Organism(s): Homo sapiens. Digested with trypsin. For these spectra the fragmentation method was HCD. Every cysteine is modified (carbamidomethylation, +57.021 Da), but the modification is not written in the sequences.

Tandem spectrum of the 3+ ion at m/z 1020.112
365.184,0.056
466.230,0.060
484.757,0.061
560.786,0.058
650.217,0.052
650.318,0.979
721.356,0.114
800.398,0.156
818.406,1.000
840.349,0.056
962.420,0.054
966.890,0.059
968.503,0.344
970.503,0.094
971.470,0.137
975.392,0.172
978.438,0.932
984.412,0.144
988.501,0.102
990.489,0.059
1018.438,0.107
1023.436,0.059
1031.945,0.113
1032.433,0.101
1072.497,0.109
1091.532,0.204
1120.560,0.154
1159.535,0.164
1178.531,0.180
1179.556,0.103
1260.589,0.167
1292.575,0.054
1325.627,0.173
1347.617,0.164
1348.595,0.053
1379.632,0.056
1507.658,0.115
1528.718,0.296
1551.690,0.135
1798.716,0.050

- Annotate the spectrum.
  y3: 365.184
y4: 466.230
y6: 650.318
y7: 721.356
b9: 800.398
y8: 818.406
b18(2+): 840.349
b11: 971.470
b21-H2O(2+): 975.392
y9: 978.438
b21(2+): 984.412
b22-H2O(2+): 1031.945
b22-NH3(2+): 1032.433
b12: 1072.497
y10: 1091.532
b13: 1159.535
y11: 1178.531
b14: 1260.589
y12: 1292.575
b15: 1347.617
y13: 1379.632
b16: 1507.658
y15: 1551.690
y17: 1798.716

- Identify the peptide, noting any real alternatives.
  {"AQSGTR(+14.02)GGAGNTSTSCGDSNSICPAPSTMSK": "99%"}

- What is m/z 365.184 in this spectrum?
  Assignment for m/z 365.184: y3, i.e. the last 3 residues (MSK), charge 1+.

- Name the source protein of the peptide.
  Ribose-5-phosphate isomerase (RPIA, P49247), residues 47 to 77.

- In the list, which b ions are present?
  b9, b11, b12, b13, b14, b15, b16, b18 and b21.

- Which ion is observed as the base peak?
  m/z 818.406 = y8; the last 8 residues (PAPSTMSK), charge 1+.